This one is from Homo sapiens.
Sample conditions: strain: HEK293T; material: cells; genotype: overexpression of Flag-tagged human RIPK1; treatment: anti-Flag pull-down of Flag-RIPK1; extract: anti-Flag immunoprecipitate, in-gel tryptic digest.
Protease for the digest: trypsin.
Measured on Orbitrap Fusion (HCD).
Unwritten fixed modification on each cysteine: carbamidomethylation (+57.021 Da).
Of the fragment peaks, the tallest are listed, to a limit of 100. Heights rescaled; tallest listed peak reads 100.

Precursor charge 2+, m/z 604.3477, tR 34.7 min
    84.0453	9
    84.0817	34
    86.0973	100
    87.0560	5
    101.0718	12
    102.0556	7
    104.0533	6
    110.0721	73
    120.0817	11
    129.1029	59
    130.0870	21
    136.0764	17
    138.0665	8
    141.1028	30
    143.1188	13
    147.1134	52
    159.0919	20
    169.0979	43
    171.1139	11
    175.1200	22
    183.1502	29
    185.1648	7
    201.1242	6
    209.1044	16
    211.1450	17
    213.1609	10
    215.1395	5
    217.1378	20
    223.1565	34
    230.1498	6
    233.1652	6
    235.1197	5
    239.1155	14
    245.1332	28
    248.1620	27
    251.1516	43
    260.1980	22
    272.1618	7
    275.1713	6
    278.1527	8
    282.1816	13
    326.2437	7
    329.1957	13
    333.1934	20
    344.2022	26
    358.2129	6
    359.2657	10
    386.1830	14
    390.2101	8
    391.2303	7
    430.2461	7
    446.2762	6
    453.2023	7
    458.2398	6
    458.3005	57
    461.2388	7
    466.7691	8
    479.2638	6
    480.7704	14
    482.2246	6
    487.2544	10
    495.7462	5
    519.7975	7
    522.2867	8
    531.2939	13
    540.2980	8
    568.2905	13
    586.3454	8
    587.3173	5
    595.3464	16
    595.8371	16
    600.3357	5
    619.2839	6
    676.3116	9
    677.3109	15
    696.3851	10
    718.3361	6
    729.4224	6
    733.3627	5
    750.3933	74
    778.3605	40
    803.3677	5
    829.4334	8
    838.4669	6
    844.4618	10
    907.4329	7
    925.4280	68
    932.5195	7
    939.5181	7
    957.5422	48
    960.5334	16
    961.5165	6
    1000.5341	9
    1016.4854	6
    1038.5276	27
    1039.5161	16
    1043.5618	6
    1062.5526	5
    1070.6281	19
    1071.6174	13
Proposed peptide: HLLDRDPLTK
ID confidence: very high, 99%
Mods: none
Elemental formula: C53H90N16O16
Calculated mass: 1206.6721 Da
Precursor error: +7.3 ppm
Share of listed intensity explained: 48%
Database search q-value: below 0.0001
Protein's organism: Homo sapiens
Annotated peaks: 86.0973 = L/I immonium | 750.3933 = b6 | 110.0721 = H immonium | 129.1029 = y1-H2O | 458.3005 = y4 | 147.1134 = y1 | 957.5422 = y8 | 251.1516 = b2 | 223.1565 = a2 | 84.0817 = K-NH3 immonium | 183.1502 = PL-CO internal | 248.1620 = y2 | 130.0870 = y1-NH3 | 1070.6281 = y9 | 211.1450 = PL internal | 595.3464 = p-H2O++ | 960.5334 = b8 | 595.8371 = p-NH3++ | 480.7704 = b8++ | 531.2939 = b9++ | 844.4618 = y7 | 522.2867 = b9-H2O++ | 829.4334 = b7-H2O | 230.1498 = y2-H2O | 1043.5618 = b9-H2O | 479.2638 = b4 | 215.1395 = LT internal | 733.3627 = b6-NH3